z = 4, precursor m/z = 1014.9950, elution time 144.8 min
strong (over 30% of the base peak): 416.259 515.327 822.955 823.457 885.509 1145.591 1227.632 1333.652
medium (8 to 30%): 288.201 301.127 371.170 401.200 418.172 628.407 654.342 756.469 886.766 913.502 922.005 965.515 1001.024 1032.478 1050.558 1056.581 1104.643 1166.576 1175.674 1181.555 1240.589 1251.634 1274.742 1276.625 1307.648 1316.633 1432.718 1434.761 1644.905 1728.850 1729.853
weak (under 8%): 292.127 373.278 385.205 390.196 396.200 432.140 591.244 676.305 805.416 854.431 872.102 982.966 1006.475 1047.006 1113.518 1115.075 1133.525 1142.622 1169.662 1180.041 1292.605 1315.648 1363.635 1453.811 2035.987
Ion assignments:
1333.652,y11
416.259,y3
515.327,y4
1145.591,y9
885.509,y7
288.201,y2
1432.718,y12
756.469,y6
628.407,y5
654.342,b7-H2O
1276.625,y10
401.200,b4
1316.633,y11-NH3
292.127,int. AGY
1315.648,y11-H2O
Possible identities:
1. ASLEGTLAETQNRYGMQLAGYQNQVGMMEEQLVQLR [0.90]
Calculated monoisotopic mass: 4055.9503 Da
Explained intensity: 39%
Cleavages seen: 11 of 35
Protein match: Keratin, type I cytoskeletal 13-like (LOC115575999, A0A671WEC4)
Residues: 337-372
Observed mass: 4055.951 Da
Residues whose order the peaks leave open: A1-E4, G5-Q24, M28-E29, L35-R36

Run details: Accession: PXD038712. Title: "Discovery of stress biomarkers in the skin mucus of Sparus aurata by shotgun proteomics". The sample was prepared from Sparus aurata. Digestion of the proteins employed trypsin. Acquired on Q Exactive.